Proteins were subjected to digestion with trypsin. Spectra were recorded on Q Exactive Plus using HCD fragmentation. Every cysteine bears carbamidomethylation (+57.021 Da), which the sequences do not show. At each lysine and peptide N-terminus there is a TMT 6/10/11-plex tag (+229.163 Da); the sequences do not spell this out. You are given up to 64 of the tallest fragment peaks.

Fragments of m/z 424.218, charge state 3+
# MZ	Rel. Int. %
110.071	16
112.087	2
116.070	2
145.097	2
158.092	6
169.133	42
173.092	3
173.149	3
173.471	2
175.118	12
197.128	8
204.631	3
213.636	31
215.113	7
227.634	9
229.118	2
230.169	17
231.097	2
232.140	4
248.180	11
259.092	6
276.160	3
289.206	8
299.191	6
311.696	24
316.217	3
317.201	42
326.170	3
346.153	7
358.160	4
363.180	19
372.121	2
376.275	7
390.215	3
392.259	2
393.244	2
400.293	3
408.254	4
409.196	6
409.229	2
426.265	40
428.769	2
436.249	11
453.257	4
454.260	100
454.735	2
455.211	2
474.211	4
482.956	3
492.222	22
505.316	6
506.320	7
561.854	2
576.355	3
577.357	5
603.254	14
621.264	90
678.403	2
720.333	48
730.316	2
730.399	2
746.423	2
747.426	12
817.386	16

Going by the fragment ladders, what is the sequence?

The neutral mass is 1269.632 Da for the 3+ precursor at m/z 424.218.

The y ions, taken from the C-terminus, build up from water plus a proton (19.018):
y1 175.118: +156.100 = R
y2 232.140: +57.022 = G
y3 363.180: +131.040 = M
y4 492.222: +129.042 = E
y5 621.264: +129.042 = E
y6 720.333: +99.069 = V
y7 817.386: +97.053 = P
Spacing between the final y ion and MH+: 453.25 = a gap that fits H + S, after taking off the terminal +229.16 (order open)

The b series is read from the N-terminus and starts from a proton (1.007):
b1 317.201: +316.194 = S with the terminal +229.16
b2 454.260: +137.059 = H

With a calculated mass of 1269.634 Da, SHPVEEMGR is the matched peptide.

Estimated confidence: secure
Fragment annotation:
454.260: b2
621.264: y5
720.333: y6
317.201: b1
169.133: internal PV-CO
426.265: a2
492.222: y4
363.180: y3
230.169: tag ion
110.071: immonium H
817.386: y7
603.254: y5-H2O
175.118: y1
436.249: b2-H2O
227.634: b2++
197.128: internal PV
289.206: a1
215.113: y2-NH3
346.153: y3-NH3
259.092: internal EE
158.092: y1-NH3
409.196: y7++
232.140: y2
358.160: internal VEE
474.211: y4-H2O
326.170: internal PVE
390.215: b5++
276.160: b3++
229.118: internal VE
112.087: immonium R-NH3
455.211: internal PVEE
231.097: internal EE-CO
454.735: b6++